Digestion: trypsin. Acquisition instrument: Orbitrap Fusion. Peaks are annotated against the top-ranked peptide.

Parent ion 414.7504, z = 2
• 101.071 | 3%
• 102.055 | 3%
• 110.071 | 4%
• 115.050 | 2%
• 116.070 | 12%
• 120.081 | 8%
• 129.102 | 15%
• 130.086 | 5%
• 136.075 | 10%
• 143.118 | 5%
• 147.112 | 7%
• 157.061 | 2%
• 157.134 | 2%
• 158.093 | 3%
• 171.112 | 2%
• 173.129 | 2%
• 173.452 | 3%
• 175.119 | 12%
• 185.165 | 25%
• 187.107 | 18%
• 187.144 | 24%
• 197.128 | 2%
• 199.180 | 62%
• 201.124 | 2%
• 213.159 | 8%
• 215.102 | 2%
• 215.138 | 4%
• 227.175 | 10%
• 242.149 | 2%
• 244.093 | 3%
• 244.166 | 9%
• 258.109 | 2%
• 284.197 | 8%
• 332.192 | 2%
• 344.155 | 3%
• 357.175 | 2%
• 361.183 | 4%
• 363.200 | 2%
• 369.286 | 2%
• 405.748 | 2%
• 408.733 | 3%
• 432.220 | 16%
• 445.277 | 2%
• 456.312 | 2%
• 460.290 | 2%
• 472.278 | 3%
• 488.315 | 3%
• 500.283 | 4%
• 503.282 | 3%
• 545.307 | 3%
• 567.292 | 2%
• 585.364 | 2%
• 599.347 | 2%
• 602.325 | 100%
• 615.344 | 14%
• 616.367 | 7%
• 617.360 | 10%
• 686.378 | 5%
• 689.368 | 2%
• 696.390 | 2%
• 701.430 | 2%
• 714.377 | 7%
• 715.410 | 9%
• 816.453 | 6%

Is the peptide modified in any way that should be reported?
No, there is none to report.

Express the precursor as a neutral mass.
The m/z less the proton mass (1.00728), all multiplied by 2, is 827.486 Da.

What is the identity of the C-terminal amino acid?
Arginine, R.

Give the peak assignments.
- 602.325: y(6)+
- 199.180: a(2)+
- 432.220: y(4)+
- 175.119: y(1)+
- 227.175: b(2)+
- 715.410: y(7)+
- 284.197: b(3)+
- 143.118: internal IG-CO
- 361.183: y(3)+
- 545.307: y(5)+
- 102.055: imm E
- 344.155: y(3)-NH3+
- 158.093: y(1)-NH3+
- 405.748: precursor-H2O++
- 258.109: internal AGE
- 242.149: internal GIA
- 171.112: internal IG

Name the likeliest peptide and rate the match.
LIGIAGER
Match confidence: 99%

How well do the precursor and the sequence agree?
That is an error of -0.3 ppm, since the calculated m/z is 414.7505.

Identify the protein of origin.
M42 glutamyl aminopeptidase (CLOSTASPAR_00420, C0CTX1, [Clostridium] asparagiforme), residues 270 to 277.